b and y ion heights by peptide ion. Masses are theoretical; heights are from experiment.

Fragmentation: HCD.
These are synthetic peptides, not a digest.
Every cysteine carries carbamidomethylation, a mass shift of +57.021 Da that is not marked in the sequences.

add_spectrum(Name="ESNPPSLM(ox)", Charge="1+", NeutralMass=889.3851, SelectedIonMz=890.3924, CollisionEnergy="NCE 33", msms=[(166.053, 2, "y1+"), (279.137, 3, "y2+"), (331.125, 5, "b3+"), (428.178, 2, "b4+"), (463.222, 12, "y4+"), (560.275, 100, "y5+"), (674.318, 3, "y6+"), (725.346, 2, "b7+")])

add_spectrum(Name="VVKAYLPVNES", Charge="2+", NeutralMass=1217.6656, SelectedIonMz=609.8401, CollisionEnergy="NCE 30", msms=[(106.050, 10, "y1+"), (199.144, 26, "b2+"), (235.092, 12, "y2+"), (327.239, 6, "b3+"), (337.715, 3, "b6++"), (349.135, 40, "y3+"), (386.242, 41, "b7++"), (398.276, 19, "b4+"), (435.776, 4, "b8++"), (448.204, 3, "y4+"), (492.797, 5, "b9++"), (545.257, 100, "y5+"), (557.319, 8, "b10++"), (561.340, 25, "b5+"), (658.341, 16, "y6+"), (674.424, 94, "b6+"), (771.476, 8, "b7+"), (870.545, 32, "b8+"), (984.588, 12, "b9+"), (1020.536, 14, "y9+"), (1119.604, 2, "y10+")])

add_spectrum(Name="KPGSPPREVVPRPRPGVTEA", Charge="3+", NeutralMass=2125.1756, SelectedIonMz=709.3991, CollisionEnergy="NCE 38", msms=[(226.155, 29, "b2+"), (370.208, 11, "b4+"), (474.767, 9, "b9++"), (540.301, 18, "y10++"), (573.288, 18, "y6+"), (639.370, 58, "y12++"), (650.878, 11, "b12++"), (699.404, 22, "b13++"), (826.442, 62, "y8+"), (849.458, 31, "b8+"), (878.995, 24, "y16++"), (922.510, 11, "y17++"), (951.021, 38, "y18++"), (982.543, 24, "y9+"), (999.548, 100, "y19++")])

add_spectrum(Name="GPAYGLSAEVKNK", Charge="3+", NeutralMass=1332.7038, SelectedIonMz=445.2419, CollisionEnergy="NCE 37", msms=[(131.081, 14, "y2++"), (147.113, 9, "y1+"), (155.081, 100, "b2+"), (226.119, 53, "b3+"), (244.663, 2, "y4++"), (261.156, 54, "y2+"), (344.703, 7, "y6++"), (388.219, 11, "y7++"), (389.182, 13, "b4+"), (389.251, 48, "y3+"), (444.761, 4, "y8++"), (446.203, 2, "b5+"), (473.272, 5, "y9++"), (488.319, 40, "y4+"), (554.803, 5, "y10++"), (590.322, 2, "y11++"), (617.362, 25, "y5+"), (688.399, 24, "y6+"), (775.431, 60, "y7+"), (888.515, 5, "y8+"), (945.536, 30, "y9+")])

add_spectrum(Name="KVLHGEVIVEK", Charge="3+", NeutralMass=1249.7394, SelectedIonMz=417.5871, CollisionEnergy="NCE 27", msms=[(147.113, 83, "y1+"), (239.660, 37, "b4++"), (244.658, 8, "y4++"), (268.171, 4, "b5++"), (276.155, 44, "y2+"), (294.192, 5, "y5++"), (332.692, 33, "b6++"), (341.255, 4, "b3+"), (375.224, 57, "y3+"), (382.227, 34, "b7++"), (438.769, 35, "b8++"), (455.753, 100, "y8++"), (478.314, 11, "b4+"), (488.308, 76, "y4+"), (512.295, 62, "y9++"), (552.824, 10, "b10++"), (561.830, 99, "y10++"), (587.376, 54, "y5+"), (664.378, 15, "b6+"), (716.419, 16, "y6+"), (763.446, 36, "b7+"), (773.440, 81, "y7+"), (876.530, 38, "b8+"), (910.499, 10, "y8+"), (975.599, 10, "b9+")])

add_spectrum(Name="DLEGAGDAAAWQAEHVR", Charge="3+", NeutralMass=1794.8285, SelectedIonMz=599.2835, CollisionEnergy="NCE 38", msms=[(175.119, 39, "y1+"), (229.118, 58, "b2+"), (274.187, 16, "y2+"), (358.161, 9, "b3+"), (370.196, 2, "y6++"), (411.246, 43, "y3+"), (415.182, 7, "b4+"), (463.236, 13, "y7++"), (486.219, 2, "b5+"), (498.754, 6, "y8++"), (534.273, 7, "y9++"), (540.289, 27, "y4+"), (569.791, 5, "y10++"), (611.326, 73, "y5+"), (627.305, 2, "y11++"), (655.815, 3, "y12++"), (739.385, 83, "y6+"), (925.464, 100, "y7+"), (996.501, 94, "y8+"), (1067.538, 47, "y9+"), (1138.575, 21, "y10+"), (1253.602, 4, "y11+"), (1310.624, 8, "y12+")])

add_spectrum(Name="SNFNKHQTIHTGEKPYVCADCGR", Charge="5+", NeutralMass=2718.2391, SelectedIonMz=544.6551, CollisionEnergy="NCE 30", msms=[(175.119, 5, "y1+"), (196.589, 5, "y3++"), (202.082, 51, "b2+"), (232.140, 16, "y2+"), (254.103, 5, "y4++"), (286.140, 5, "b7+++"), (349.151, 5, "b3+"), (369.637, 30, "y6++"), (392.171, 81, "y3+"), (479.230, 5, "b8++"), (507.198, 97, "y4+"), (535.773, 35, "b9++"), (549.229, 5, "y9++"), (550.577, 16, "y14+++"), (578.235, 100, "y5+"), (604.302, 27, "b10++"), (628.311, 16, "b16+++"), (661.334, 22, "b17+++"), (664.640, 8, "y17+++"), (677.798, 5, "y11++"), (683.337, 8, "b12++"), (706.308, 24, "y12++"), (710.327, 38, "y18+++"), (728.347, 11, "b6+"), (738.266, 92, "y6+"), (747.858, 8, "b13++"), (756.832, 35, "y13++"), (791.039, 5, "y20+++"), (825.362, 16, "y14++"), (837.334, 24, "y7+"), (1097.450, 24, "y9+")])